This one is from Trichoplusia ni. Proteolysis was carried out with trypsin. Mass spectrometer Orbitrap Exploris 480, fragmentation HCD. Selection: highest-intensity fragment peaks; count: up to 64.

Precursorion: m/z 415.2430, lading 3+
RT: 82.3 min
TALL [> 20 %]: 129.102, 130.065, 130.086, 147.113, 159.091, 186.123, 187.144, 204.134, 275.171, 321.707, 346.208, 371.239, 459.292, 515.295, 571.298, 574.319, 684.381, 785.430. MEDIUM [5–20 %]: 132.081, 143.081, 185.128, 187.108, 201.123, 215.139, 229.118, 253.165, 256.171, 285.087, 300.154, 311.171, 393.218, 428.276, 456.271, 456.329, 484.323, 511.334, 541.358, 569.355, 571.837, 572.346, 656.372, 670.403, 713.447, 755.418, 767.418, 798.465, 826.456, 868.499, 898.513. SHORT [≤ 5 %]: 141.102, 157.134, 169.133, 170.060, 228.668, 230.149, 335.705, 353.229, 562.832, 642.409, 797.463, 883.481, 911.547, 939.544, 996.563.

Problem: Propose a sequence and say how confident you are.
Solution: TLRLWDLAAGK (85%); TIRLWDLAAGK (15%)
The sequence fits with Ile and with Leu.

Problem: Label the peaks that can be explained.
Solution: y1-H2O (129.10), y1-NH3 (130.09), internal AA (143.08), y1 (147.11), internal LA-CO (157.13), immonium W (159.09), internal LA (185.13), b3^2 (186.12), y2-NH3 (187.11), a2 (187.14), internal DL-CO (201.12), y2 (204.13), b2 (215.14), internal DL (229.12), y5^2 (230.15), y3 (275.17), internal DLA (300.15), b5^2 (335.71), y4 (346.21), b3-H2O (353.23), b3 (371.24), b6^2 (393.22), internal RLW (456.27), a4 (456.33), y5 (459.29), b4 (484.32), y9^2 (515.30), y10-H2O^2 (562.83), internal LRLW (569.36), internal RLWD (571.30), y10^2 (571.84), y6 (574.32), a5 (642.41), b5 (670.40), b6-H2O (767.42), b6 (785.43), b7 (898.51)

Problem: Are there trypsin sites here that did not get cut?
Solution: No cut occurred after R3, so the count is 1.

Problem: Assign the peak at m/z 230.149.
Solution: m/z 230.149 is labelled y5^2, which refers to the last 5 residues (LAAGK), charge 2+.

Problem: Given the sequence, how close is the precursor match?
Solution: The calculated m/z equals 415.2434; accordingly, the error equals -1.0 ppm.